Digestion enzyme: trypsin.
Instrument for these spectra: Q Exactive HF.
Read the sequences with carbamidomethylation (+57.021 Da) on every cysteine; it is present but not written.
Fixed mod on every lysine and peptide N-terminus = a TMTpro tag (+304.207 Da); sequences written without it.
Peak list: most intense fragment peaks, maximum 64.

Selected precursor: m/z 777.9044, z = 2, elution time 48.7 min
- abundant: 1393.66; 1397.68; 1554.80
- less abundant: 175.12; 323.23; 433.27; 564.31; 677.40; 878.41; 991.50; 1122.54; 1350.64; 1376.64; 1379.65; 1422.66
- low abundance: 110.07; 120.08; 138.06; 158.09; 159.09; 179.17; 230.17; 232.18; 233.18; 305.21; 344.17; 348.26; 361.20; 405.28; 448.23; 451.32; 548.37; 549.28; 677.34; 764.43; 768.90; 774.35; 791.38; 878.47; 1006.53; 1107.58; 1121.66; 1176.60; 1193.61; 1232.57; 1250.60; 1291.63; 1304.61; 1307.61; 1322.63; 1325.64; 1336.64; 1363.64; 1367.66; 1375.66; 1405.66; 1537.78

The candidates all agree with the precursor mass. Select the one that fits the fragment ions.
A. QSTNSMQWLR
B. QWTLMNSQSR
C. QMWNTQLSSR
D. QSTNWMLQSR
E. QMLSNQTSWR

Which one? E, QMLSNQTSWR. The b and y ions that match come to 3 for A, 3 for B, 5 for C, 3 for D and 16 for E.

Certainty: firm
Interpreted peaks: 158.09 is y1-NH3; 159.09 is imm W; 175.12 is y1; 305.21 is cleaved tag; 344.17 is y2-NH3; 361.20 is y2; 405.28 is a1; 433.27 is b1; 448.23 is y3; 549.28 is y4; 564.31 is b2; 677.34 is y5; 677.40 is b3; 764.43 is b4; 768.90 is parent-H2O 2+; 774.35 is y6-NH3; 791.38 is y6; 878.41 is y7; 878.47 is b5; 991.50 is y8; 1006.53 is b6; 1107.58 is b7; 1122.54 is y9; 1176.60 is b8-H2O; 1554.80 is parent